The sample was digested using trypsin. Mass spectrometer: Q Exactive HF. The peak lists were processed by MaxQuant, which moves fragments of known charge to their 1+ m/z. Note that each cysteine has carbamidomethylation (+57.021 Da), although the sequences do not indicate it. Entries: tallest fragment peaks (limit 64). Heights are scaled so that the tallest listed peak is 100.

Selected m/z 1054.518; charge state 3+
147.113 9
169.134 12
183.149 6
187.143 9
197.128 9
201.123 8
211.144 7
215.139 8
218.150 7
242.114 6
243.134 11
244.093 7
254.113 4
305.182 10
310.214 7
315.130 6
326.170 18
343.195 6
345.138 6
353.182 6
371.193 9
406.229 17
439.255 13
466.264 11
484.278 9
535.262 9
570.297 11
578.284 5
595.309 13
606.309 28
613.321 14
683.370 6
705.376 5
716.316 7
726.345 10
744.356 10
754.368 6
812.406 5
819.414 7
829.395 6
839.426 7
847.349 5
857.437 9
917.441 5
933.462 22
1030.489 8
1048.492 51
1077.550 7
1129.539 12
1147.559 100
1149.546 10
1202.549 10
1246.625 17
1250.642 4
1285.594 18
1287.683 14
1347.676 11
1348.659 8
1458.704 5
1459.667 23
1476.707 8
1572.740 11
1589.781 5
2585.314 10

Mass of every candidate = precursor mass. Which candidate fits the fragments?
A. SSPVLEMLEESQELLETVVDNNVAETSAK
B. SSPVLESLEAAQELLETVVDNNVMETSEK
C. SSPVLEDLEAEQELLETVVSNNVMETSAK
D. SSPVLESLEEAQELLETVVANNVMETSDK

A (SSPVLEMLEESQELLETVVDNNVAETSAK). Count the b and y ions that match: 23 for A, 4 for B, 8 for C and 4 for D.

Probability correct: 99%
Labelled peaks:
ion	m/z
y1	147.11
y2	218.15
y3	305.18
y4	406.23
y5	535.26
y6	606.31
y7	705.38
y8	819.41
y9	933.46
y10	1048.49
y11	1147.56
y12	1246.63
y13	1347.68
y14	1476.71
y15	1589.78
b4	371.19
b5	484.28
b6	613.32
b7	744.36
b8	857.44
b11	1202.55
b13	1459.67
b14	1572.74
y2-17	201.12
y10-18	1030.49
y11-18	1129.54
y14-18	1458.70
b3-18	254.11
b4-18	353.18
b5-18	466.26
b6-18	595.31
b7-18	726.35
b8-18	839.43
a4	343.20
PV-28 internal	169.13
PV internal	197.13
LE-28 internal	215.14
LE internal	243.13
PVL internal	310.21
ESQ internal	345.14
PVLE internal	439.26
PVLEM internal	570.30